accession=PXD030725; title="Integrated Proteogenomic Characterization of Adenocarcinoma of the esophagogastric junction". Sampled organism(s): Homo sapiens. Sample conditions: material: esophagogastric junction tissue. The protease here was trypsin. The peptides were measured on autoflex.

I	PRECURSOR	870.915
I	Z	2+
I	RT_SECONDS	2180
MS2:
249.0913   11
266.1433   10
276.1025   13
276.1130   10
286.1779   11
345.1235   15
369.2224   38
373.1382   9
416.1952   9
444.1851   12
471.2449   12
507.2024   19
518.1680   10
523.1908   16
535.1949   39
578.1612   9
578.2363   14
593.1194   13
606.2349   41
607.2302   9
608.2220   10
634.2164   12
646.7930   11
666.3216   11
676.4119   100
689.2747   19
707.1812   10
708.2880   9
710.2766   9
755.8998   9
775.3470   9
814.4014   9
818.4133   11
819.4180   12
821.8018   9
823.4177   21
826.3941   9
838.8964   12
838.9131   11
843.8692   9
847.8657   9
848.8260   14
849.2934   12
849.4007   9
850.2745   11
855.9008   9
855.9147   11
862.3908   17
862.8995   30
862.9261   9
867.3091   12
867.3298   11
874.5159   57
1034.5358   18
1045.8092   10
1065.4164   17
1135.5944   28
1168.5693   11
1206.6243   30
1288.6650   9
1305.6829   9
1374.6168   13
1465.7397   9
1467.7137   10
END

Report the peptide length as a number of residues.
Peptide length = 15 residues.

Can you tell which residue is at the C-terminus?
Arginine, symbol R.

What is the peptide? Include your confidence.
M[Oxidation]QC[Carbamidomethyl]VATC[Carbamidomethyl]PTPPLPPR (very strong)

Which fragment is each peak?
b_2 at 276.10, y_3 at 369.22, a_4 at 507.20, b_4-NH3 at 518.17, b_4 at 535.19, a_5 at 578.24, b_5 at 606.23, y_6 at 676.41, b_6-H2O at 689.27, precursor-CH4SO^2 at 838.91, b_7-H2O at 849.29, b_7-NH3 at 850.27, precursor-NH3^2 at 862.39, precursor-NH3^2 isotope at 862.90, b_7 at 867.31, y_8 at 874.52, y_9 at 1034.54, b_9 at 1065.42, y_10 at 1135.59, y_11 at 1206.62, y_12-NH3 at 1288.67, y_12 at 1305.68, y_13 at 1465.74

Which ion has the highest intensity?
m/z 676.4119 corresponds to y_6, i.e. the last 6 residues (PPLPPR), charge 1+.

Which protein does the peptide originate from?
Mucin-5AC (MUC5AC, P98088), residues 1222 to 1236.

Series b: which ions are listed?
b2, b4, b5, b7 and b9.